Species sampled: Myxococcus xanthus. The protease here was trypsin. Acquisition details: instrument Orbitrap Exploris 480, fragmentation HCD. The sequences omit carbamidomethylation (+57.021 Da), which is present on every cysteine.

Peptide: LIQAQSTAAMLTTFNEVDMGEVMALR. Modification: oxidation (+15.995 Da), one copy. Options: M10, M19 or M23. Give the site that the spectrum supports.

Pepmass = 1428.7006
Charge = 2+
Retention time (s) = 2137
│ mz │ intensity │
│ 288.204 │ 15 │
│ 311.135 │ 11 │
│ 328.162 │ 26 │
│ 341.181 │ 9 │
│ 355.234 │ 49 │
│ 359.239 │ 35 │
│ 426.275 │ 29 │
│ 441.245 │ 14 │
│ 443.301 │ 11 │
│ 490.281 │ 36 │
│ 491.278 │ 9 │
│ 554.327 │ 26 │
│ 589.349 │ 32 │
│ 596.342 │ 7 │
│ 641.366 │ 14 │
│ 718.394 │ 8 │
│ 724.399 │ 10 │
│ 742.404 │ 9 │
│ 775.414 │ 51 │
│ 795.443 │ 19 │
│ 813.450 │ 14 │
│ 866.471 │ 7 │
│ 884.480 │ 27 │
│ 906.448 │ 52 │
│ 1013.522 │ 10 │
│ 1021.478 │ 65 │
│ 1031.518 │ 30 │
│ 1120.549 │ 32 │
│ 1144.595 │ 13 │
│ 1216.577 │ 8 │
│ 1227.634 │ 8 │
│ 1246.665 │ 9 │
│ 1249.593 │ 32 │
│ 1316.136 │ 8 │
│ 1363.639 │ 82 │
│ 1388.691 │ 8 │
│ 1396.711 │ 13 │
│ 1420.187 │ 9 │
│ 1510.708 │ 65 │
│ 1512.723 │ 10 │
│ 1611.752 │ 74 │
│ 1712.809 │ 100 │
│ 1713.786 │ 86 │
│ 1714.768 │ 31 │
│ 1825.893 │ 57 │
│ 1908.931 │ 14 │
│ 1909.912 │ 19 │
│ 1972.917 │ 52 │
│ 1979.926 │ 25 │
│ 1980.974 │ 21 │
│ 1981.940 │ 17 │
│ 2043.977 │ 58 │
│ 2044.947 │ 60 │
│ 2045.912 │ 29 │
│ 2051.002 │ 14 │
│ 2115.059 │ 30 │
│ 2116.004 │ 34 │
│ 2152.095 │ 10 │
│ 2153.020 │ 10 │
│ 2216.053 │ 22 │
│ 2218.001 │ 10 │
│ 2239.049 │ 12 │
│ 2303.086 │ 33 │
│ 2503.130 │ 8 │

The ion evidence from y9 at 1021.478, y14 at 1611.752 and y15 at 1712.809 matches a modified M10 and not a modification on M19. The assignment to M10 agrees with y9 at 1021.478, y14 at 1611.752 and y15 at 1712.809, while the assignment to M23 does not. It is on M10, making the peptide LIQAQSTAAM(ox)LTTFNEVDMGEVMALR.

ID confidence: 99%
Explained peaks: y2 (288.204), y3 (359.239), y4 (490.281), y5 (589.349), y6 (718.394), y7 (775.414), y8 (906.448), y9 (1021.478), y10 (1120.549), y11 (1249.593), y12 (1363.639), y13 (1510.708), y14 (1611.752), y15 (1712.809), y16 (1825.893), y17 (1972.917), y18 (2043.977), y20 (2216.053), y21 (2303.086), b3 (355.234), b4 (426.275), b5 (554.327), b6 (641.366), b7 (742.404), b8 (813.450), b9 (884.480), b10 (1031.518), b11 (1144.595), y17-CH4SO (1908.931), y19-CH4SO (2051.002), b7-H2O (724.399), b8-H2O (795.443), b9-H2O (866.471), b10-H2O (1013.522), b12-H2O (1227.634), precursor-CH4SO++ (1396.711), precursor-NH3++ (1420.187), int(QAQ) (328.162), int(IQAQ) (441.245)